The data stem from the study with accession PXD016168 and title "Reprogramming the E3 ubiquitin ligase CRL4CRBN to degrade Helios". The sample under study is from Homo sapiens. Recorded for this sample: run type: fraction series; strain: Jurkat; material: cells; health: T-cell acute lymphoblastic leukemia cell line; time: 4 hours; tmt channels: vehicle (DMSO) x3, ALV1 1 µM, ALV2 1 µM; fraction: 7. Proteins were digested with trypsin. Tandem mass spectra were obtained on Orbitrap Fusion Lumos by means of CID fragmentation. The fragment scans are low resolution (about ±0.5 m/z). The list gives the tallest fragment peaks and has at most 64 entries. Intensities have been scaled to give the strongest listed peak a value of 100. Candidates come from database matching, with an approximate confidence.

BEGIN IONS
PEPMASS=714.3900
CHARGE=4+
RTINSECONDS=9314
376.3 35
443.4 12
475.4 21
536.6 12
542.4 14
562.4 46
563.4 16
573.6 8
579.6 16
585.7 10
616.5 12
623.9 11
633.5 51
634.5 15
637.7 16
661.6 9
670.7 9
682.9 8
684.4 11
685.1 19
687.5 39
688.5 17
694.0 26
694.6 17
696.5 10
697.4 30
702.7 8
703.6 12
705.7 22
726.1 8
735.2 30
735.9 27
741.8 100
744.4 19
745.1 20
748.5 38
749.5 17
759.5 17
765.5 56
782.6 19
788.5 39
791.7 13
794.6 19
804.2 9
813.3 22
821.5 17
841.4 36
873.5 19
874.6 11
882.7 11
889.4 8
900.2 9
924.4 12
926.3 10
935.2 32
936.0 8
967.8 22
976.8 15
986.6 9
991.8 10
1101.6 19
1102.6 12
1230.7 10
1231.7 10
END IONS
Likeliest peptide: [+229.1629]-VSSLAWLDEHTLVTTSHDASVK[+229.1629] (almost certain, 99%)
Modified residues: a TMT 6/10/11-plex tag on the N-terminus and a TMT 6/10/11-plex tag on K22
Theoretical neutral mass: 2853.5278 Da
Bonds covered: 15 of 21
Organism: Homo sapiens
Specificity: one end was not made by the enzyme
Residues whose order the peaks leave open: V1-A5, T14-S16
Assigned peaks: y1 376.3; y2 475.4; y3 562.4; y4 633.5; y5 748.5; y6²⁺ 443.4; y11²⁺ 694.0; y12²⁺ 744.4; y13²⁺ 813.3; y15²⁺ 935.2; y16²⁺ 991.8; b5 687.5; b6 873.5; b7 986.6; b8 1101.6; b9 1230.7; b10²⁺ 684.4; b11²⁺ 735.2; b12²⁺ 791.7; b13²⁺ 841.4; b18³⁺ 741.8; b19³⁺ 765.5; b12-H2O²⁺ 782.6; y3+i 563.4; y4+i 634.5; b5+i 688.5; y5+i 749.5; b6+i 874.6; b8+i 1102.6